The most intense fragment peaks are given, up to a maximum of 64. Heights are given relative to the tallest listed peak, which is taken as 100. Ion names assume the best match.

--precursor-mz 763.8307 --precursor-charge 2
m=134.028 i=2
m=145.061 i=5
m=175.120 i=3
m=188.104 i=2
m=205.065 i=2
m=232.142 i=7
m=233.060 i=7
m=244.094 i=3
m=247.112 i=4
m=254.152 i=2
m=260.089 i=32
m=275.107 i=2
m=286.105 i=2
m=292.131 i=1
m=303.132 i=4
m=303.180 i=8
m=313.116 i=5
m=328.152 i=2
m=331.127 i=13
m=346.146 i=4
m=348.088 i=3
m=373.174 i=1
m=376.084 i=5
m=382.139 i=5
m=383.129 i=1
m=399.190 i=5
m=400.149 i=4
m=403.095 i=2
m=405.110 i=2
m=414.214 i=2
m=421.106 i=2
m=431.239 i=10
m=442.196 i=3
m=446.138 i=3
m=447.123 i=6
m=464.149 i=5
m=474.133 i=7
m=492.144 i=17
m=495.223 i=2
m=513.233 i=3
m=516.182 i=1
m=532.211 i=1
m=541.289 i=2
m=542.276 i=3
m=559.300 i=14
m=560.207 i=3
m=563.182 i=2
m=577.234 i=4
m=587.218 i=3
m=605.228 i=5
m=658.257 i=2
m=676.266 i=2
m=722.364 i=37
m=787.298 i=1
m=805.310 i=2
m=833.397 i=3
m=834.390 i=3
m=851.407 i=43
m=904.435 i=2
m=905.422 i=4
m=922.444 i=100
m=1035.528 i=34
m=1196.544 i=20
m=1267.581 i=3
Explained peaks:
- 145.06: b2
- 175.12: y1
- 205.07: int. AC[Carboxymethyl]-CO
- 232.14: y2
- 233.06: int. AC[Carboxymethyl]
- 244.09: int. GDA
- 247.11: int. C[Carboxymethyl]I-CO
- 260.09: b3
- 275.11: int. C[Carboxymethyl]I
- 292.13: int. YQ
- 303.13: a4
- 303.18: y3
- 313.12: b4-H2O
- 331.13: b4
- 346.15: int. AC[Carboxymethyl]I
- 348.09: int. DAC[Carboxymethyl]
- 405.11: int. GDAC[Carboxymethyl]
- 414.21: y4-NH3
- 431.24: y4
- 464.15: a5
- 474.13: b5-H2O
- 492.14: b5
- 542.28: y5-NH3
- 559.30: y5
- 577.23: a6
- 587.22: b6-H2O
- 605.23: b6
- 658.26: b7-H2O
- 676.27: b7
- 722.36: y6
- 787.30: b8-H2O
- 805.31: b8
- 833.40: y7-H2O
- 851.41: y7
- 904.44: y8-H2O
- 905.42: y8-NH3
- 922.44: y8
- 1035.53: y9
- 1196.54: y10
- 1267.58: y11
Rank 1: SGDAC[Carboxymethyl]IAEYQQAGR (99%)
Mods: carboxymethylation on C5; Elemental formula: C61H95N19O25S; Precursor error: +0.1 ppm; Matched intensity: 87%; Backbone bonds with an ion: 12 of 13; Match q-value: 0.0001; Organism: Escherichia coli; Order taken from the database: S1-G2

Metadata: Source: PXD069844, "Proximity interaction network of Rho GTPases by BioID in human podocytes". The biological source of the sample is Homo sapiens. Experimental condition: material: immortalized podocytes, streptavidin pulldown; treatment: BioID bait Cdc42; genotype: wild type. The protease used was trypsin. Instrument | Orbitrap Fusion.